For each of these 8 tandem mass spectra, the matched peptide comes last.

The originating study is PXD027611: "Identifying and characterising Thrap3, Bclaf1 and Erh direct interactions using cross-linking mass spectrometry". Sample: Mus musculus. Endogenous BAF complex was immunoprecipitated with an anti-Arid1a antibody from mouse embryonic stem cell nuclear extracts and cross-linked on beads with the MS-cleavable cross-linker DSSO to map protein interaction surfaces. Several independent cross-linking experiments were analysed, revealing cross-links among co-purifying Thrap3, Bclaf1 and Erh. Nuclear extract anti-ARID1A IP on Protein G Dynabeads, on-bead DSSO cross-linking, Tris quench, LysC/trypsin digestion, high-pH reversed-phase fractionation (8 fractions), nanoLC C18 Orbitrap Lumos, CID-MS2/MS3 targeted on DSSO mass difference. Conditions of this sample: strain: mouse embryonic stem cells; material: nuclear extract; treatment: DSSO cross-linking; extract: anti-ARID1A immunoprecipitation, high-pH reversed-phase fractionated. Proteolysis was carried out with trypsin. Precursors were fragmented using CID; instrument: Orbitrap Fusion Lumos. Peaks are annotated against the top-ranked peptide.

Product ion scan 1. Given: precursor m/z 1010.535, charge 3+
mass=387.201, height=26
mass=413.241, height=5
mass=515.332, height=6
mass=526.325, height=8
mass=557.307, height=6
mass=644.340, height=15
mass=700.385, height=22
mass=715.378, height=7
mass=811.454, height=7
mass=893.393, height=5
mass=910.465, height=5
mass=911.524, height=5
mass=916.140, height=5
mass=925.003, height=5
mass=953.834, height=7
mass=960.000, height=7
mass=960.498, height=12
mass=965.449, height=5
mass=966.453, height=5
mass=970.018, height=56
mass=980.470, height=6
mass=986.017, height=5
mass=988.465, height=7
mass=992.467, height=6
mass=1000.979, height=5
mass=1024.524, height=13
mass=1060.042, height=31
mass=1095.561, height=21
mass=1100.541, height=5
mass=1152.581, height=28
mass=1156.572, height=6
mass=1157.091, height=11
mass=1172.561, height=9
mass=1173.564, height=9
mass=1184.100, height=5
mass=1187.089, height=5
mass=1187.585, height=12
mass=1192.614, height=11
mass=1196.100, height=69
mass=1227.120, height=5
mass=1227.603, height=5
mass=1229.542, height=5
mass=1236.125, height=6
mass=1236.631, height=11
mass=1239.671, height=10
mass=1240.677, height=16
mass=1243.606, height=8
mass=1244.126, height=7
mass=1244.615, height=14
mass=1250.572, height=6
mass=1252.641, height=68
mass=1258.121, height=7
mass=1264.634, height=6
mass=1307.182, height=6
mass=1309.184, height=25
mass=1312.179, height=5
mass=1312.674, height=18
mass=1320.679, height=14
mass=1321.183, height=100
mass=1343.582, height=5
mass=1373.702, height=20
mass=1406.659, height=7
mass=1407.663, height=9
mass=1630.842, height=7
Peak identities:
y4	515.332
y11 2+	700.385
y15 2+	960.000
y16 2+	1024.524
y17 2+	1060.042
y18 2+	1095.561
y19 2+	1152.581
y20 2+	1196.100
y21 2+	1252.641
y22 2+	1309.184
y23 2+	1373.702
y23 3+	916.140
y24 3+	953.834
b4	413.241
b5	526.325
b9	911.524
b15	1630.842
y20-H2O 2+	1187.089
y20-NH3 2+	1187.585
y21-NH3 2+	1244.126
y15 2+ iso1	960.498
Matches:
#1 GLIEIISNAAEYENIPIRHHEDNLLR | probable, 90%
Mods: none; Backbone bonds with an ion: 12 of 25

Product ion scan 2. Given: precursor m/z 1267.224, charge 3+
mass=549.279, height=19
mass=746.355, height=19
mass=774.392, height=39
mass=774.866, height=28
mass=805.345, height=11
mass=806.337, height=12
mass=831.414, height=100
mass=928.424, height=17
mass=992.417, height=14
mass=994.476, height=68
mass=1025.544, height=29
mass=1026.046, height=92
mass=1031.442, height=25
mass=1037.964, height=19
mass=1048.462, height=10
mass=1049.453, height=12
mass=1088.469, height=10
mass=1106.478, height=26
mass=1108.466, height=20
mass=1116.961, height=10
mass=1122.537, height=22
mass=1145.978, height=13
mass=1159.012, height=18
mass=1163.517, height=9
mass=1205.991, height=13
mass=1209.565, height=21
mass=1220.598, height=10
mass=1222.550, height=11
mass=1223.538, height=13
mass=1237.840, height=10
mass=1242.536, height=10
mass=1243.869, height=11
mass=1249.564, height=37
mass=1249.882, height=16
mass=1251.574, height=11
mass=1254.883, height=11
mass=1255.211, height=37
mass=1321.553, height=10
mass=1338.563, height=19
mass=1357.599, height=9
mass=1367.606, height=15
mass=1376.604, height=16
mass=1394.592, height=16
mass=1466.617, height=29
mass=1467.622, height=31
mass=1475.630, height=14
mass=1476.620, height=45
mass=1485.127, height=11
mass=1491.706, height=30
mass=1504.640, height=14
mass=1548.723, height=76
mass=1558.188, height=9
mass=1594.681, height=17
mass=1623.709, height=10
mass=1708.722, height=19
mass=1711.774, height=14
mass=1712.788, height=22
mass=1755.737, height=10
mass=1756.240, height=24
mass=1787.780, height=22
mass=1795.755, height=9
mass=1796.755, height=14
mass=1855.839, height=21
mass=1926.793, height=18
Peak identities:
y5	549.279
y7	774.392
y8	831.414
y9	994.476
y10	1122.537
y11	1209.565
y14	1491.706
y14 2+	746.355
y15	1548.723
y15 2+	774.866
y16	1711.774
y18	1855.839
y18 2+	928.424
y23 2+	1222.550
b8	806.337
b11	1049.453
b12	1106.478
b29 2+	1485.127
y12-NH3	1249.564
y35-NH3 2+	1787.780
b11-H2O	1031.442
b12-H2O	1088.469
b14-H2O	1338.563
b15-H2O	1466.617
b16-H2O	1594.681
b17-H2O	1708.722
b18-H2O	1795.755
b18-NH3	1796.755
b19-H2O	1926.793
b20-H2O 2+	992.417
b23-H2O 2+	1145.978
b28-H2O 2+	1394.592
b29-NH3 2+	1476.620
b30-H2O 2+	1504.640
b35-H2O 2+	1755.737
b35-NH3 2+	1756.240
b15-H2O iso1	1467.622
y16 iso1	1712.788
Matches:
#1 (-17.03)-QPSGGQMHSGVGSYQQNSMGSYGPQGSQYGPQGGYPR | probable, 90%
Mods: cyclisation to pyroglutamate on the N-terminus; Backbone bonds with an ion: 14 of 36

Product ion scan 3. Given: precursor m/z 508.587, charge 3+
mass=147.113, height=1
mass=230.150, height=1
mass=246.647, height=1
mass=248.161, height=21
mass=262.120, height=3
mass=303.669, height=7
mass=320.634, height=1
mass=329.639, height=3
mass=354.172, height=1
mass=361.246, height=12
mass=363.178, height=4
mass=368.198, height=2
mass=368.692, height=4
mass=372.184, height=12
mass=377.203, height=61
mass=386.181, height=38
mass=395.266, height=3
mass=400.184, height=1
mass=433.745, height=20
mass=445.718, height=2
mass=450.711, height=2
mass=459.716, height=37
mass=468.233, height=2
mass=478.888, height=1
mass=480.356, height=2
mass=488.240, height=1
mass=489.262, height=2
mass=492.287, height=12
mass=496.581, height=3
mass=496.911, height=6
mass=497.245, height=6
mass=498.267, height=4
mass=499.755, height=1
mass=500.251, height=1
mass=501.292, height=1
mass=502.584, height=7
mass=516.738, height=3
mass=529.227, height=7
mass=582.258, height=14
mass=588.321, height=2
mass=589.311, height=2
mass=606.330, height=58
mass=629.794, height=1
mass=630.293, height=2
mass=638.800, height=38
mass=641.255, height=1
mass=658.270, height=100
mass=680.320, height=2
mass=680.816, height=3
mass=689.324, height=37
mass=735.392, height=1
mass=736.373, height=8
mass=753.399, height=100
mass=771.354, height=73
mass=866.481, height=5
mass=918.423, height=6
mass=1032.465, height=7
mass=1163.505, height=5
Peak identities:
y1	147.113
y2	248.161
y3	361.246
y4	492.287
y4 2+	246.647
y5	606.330
y5 2+	303.669
y6	753.399
y6 2+	377.203
y7	866.481
y7 2+	433.745
y8 2+	498.267
b4	400.184
b5	529.227
b6	658.270
b7	771.354
b8	918.423
b9	1032.465
b10	1163.505
y2-H2O	230.150
y5-H2O	588.321
y6-H2O	735.392
y6-NH3	736.373
y6-H2O 2+	368.198
y6-NH3 2+	368.692
y8-H2O 2+	489.262
parent-H2O 3+	502.584
internal FN	262.120
Matches:
#1 SPNTEEIFNMLTK | confident, 98%
Mods: none; Backbone bonds with an ion: 9 of 12

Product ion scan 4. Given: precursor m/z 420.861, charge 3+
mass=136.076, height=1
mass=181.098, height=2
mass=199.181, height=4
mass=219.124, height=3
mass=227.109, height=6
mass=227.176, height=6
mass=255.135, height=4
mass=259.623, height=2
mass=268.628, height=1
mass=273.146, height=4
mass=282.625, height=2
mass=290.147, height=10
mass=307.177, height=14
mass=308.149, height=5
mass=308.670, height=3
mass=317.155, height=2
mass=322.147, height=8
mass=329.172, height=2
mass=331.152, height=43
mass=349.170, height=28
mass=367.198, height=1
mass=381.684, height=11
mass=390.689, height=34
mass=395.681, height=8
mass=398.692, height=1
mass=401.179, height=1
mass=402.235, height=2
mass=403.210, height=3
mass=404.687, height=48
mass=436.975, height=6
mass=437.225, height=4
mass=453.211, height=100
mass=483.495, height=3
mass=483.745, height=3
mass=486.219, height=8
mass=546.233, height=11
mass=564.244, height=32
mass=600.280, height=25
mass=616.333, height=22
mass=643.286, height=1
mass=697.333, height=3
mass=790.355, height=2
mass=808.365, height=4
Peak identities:
y2	290.147
y3	453.211
y3 2+	227.109
y4	600.280
y5	697.333
y5 2+	349.170
b3	401.179
b4	564.244
b4 2+	282.625
b5 2+	331.152
b6	808.365
b6 2+	404.687
b7 2+	486.219
b4-H2O	546.233
b5-H2O	643.286
b5-H2O 2+	322.147
b6-H2O	790.355
b6-H2O 2+	395.681
imm Y	136.076
Matches:
#1 ERDYPFYDR | confident, 99%
Mods: none; Backbone bonds with an ion: 5 of 8

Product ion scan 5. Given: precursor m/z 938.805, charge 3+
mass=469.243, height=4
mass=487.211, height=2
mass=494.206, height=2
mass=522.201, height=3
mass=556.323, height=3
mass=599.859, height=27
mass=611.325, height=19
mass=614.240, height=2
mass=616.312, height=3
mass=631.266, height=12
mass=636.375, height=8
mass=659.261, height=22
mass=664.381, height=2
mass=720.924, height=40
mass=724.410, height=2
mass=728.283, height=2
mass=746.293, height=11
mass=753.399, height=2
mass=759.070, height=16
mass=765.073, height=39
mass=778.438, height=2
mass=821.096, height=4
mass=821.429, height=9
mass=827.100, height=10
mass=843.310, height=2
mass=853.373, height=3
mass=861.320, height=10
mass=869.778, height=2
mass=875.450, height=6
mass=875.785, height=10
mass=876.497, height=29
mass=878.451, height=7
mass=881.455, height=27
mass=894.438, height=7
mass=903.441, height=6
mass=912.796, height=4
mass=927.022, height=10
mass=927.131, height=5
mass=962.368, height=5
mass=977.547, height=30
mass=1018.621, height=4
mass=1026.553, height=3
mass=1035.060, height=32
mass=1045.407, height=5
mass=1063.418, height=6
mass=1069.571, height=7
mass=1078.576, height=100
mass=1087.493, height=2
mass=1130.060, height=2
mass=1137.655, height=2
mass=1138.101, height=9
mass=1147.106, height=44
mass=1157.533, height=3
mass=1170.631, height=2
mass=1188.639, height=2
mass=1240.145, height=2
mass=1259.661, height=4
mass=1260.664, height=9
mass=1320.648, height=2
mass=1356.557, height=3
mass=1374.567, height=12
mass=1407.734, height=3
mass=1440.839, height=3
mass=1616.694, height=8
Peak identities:
y5	556.323
y10 2+	599.859
y11 2+	664.381
y12	1440.839
y12 2+	720.924
y13 2+	778.438
y15 2+	876.497
y16 2+	927.022
y17 2+	977.547
y18 2+	1035.060
y19 2+	1078.576
y20 2+	1147.106
y21 2+	1240.145
y21 3+	827.100
y22 3+	881.455
b4	522.201
b5	659.261
b6	746.293
b7	861.320
b8	962.368
b9	1063.418
b12	1374.567
b14	1616.694
b23 2+	1320.648
y9-NH3	1018.621
y18-NH3 2+	1026.553
y19-H2O 2+	1069.571
y20-H2O 2+	1138.101
b6-H2O	728.283
b7-H2O	843.310
b9-H2O	1045.407
b12-H2O	1356.557
a4	494.206
a5	631.266
internal YWH	487.211
Matches:
#1 GDYWHSDTTPVDLEYPLLRPVGQR | confident, 99%
Mods: none; Backbone bonds with an ion: 14 of 23

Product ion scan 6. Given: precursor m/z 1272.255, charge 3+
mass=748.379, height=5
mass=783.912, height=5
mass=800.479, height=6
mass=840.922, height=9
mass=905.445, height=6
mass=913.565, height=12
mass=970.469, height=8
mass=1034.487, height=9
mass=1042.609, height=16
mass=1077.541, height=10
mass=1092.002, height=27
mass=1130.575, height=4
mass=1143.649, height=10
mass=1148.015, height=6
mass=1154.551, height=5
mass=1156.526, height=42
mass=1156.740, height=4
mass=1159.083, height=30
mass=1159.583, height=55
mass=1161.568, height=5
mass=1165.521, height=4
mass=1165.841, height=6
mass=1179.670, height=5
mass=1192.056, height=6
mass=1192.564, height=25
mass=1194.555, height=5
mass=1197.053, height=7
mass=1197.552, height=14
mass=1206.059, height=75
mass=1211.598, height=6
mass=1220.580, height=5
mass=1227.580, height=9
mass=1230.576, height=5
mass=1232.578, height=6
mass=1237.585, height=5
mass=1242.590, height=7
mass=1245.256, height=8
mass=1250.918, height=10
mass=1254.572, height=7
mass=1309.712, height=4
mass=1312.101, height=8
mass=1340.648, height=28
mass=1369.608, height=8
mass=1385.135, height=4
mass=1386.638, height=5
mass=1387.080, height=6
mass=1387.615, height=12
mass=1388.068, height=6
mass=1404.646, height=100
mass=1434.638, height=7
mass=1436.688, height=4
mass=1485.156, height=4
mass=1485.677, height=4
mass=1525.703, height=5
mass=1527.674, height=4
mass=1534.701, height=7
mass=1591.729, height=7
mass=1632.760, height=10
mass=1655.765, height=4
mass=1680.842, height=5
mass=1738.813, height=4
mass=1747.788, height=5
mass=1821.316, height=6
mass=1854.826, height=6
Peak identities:
y6	748.379
y9	1077.541
y10	1192.564
y12	1404.646
y14	1632.760
y15	1747.788
y23 2+	1387.080
b7	800.479
b8	913.565
b9	1042.609
b10	1179.670
b14	1680.842
b14 2+	840.922
b15 2+	905.445
b17 2+	1034.487
b18 2+	1092.002
b19 2+	1156.526
b20 2+	1206.059
b22 2+	1312.101
b23 2+	1369.608
y12-CH4SO	1340.648
y12-H2O	1386.638
y12-NH3	1387.615
y31-NH3 2+	1821.316
b19-NH3 2+	1148.015
b20-H2O 2+	1197.053
b20-NH3 2+	1197.552
parent-CH4SO 3+	1250.918
Matches:
#1 RAFLQAILEHEEQDEEEDEVPDDETVNQM(+15.99)IAR | probable, 90%
Mods: oxidation on M29; Backbone bonds with an ion: 13 of 31

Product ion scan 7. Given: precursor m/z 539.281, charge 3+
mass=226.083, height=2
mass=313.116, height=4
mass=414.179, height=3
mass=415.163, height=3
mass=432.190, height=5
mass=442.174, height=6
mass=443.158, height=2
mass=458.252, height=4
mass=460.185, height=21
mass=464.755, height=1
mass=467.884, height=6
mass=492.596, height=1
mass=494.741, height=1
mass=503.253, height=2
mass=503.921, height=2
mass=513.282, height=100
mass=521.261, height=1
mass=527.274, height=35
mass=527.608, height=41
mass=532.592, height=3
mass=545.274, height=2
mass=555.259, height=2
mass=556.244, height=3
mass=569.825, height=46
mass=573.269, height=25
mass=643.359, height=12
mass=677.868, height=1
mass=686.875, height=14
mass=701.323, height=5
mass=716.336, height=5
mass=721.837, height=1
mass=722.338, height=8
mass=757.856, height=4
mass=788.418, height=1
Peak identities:
y7 2+	464.755
y8 2+	513.282
y9 2+	569.825
y10 2+	643.359
y11 2+	686.875
y11 3+	458.252
y11-H2O 2+	677.868
b2-H2O	226.083
b3-H2O	313.116
b4-H2O	460.185
b5-H2O	573.269
Matches:
#1 ENSFLPFQIDHIR | probable, 90%
Mods: none; Backbone bonds with an ion: 5 of 12

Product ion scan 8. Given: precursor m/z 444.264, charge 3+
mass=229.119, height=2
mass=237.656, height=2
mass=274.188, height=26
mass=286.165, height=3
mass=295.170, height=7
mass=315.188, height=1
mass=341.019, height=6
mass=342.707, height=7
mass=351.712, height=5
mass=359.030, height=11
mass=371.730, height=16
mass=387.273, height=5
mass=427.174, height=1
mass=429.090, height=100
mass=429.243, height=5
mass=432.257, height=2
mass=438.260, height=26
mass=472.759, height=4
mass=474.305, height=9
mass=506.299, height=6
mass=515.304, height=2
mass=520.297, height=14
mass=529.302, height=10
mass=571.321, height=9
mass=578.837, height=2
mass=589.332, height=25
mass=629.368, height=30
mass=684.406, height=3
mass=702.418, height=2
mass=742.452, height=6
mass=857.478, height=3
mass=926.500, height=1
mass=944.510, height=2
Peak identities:
y2	274.188
y3	387.273
y4	474.305
y4 2+	237.656
y5	589.332
y5 2+	295.170
y6	702.418
y6 2+	351.712
b6	629.368
b7	742.452
b8	857.478
b9	944.510
y5-H2O	571.321
y5-H2O 2+	286.165
y6-H2O	684.406
y6-H2O 2+	342.707
b9-H2O	926.500
parent-H2O 3+	438.260
internal ID	229.119
Matches:
#1 VPGLYVIDSIVR | probable, 90%
Mods: none; Backbone bonds with an ion: 5 of 11